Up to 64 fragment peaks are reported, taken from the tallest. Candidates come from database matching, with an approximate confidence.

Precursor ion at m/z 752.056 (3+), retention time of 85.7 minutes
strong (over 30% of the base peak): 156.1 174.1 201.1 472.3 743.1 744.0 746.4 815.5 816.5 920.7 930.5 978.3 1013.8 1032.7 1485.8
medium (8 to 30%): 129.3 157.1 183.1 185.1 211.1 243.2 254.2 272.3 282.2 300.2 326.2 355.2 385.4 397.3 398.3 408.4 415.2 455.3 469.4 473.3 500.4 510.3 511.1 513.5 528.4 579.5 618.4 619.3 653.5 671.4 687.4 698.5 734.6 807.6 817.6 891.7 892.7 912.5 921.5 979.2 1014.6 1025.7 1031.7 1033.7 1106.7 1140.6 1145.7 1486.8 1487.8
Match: [Acetyl]-WADIIKPGSVNTDPVFPNNK
Probability correct: 65%
Other candidates: anything else (35%)
Precursor neutral mass: 2253.146 Da
What each peak is: 746.4: parent-H2O+++, 815.5: y7+, 472.3: y4+, 1013.8: y19++, 978.3: y18++, 201.1: a1+, 743.1: y14++, 1485.8: y14+, 816.5: y7+ M+1, 920.7: y17++, 930.5: y8+, 408.4: y7++, 734.6: y14-H2O++, 619.3: y5+, 300.2: b2+, 1486.8: y14+ M+1, 807.6: y15++, 282.2: b2-H2O+, 510.3: b4-H2O+, 473.3: y4+ M+1, 415.2: b3+, 1031.7: y9+, 243.2: y2-H2O+, 1145.7: y10+, 528.4: b4+, 455.3: y4-NH3+, 385.4: b6++

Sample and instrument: Sample organism: Arabidopsis thaliana. The sample: material: seedlings; time: 10 days old. Enzyme: trypsin. Instrument | Orbitrap Fusion. Low-resolution MS/MS; allow 0.5 m/z on fragment masses.